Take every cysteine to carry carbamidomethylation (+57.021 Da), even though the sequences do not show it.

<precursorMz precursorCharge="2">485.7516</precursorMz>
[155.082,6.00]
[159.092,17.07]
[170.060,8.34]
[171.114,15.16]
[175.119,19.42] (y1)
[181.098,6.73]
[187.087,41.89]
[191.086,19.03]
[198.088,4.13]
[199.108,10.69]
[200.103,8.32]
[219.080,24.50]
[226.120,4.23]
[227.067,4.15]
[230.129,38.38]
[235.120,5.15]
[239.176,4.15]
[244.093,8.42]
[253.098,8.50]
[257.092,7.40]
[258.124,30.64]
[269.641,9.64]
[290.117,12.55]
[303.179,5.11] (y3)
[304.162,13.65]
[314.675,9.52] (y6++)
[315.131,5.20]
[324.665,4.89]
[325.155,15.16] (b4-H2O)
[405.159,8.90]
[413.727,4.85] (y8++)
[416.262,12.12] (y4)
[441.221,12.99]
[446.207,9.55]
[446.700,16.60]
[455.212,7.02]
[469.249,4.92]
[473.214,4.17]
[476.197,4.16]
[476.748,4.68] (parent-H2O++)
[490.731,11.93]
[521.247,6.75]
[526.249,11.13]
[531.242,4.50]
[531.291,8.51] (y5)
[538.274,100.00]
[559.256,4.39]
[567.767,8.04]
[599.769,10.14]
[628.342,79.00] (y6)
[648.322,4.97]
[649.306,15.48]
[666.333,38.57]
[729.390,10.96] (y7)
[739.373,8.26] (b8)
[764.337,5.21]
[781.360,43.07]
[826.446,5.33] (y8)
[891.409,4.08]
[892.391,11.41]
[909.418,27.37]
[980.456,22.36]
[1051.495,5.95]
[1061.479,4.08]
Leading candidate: SGPTPDIAGR
ID confidence: confident
Modified residues: none; Chemical formula: C40H67N13O15; Calculated mass: 969.4880 Da; Precursor error: +0.7 ppm; Bond coverage: 8 of 9; Source protein: Plastid lipid-associated protein/fibrillin conserved domain-containing protein (CHLRE_12g534250v5, A8IVP7)
Probably co-isolated: AWM[Oxidation]AAQDQPHER (3+, m/z 485.89): b2 258.124, y2 304.162, b3 405.159, y3 441.221, b4 476.197, y4 538.274, y5 666.333, y6 781.360, y7 909.418, y8 980.456, y9 1051.495

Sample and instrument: This sample is of Chlamydomonas reinhardtii origin. Enzyme: trypsin. Spectra from Orbitrap Exploris 480.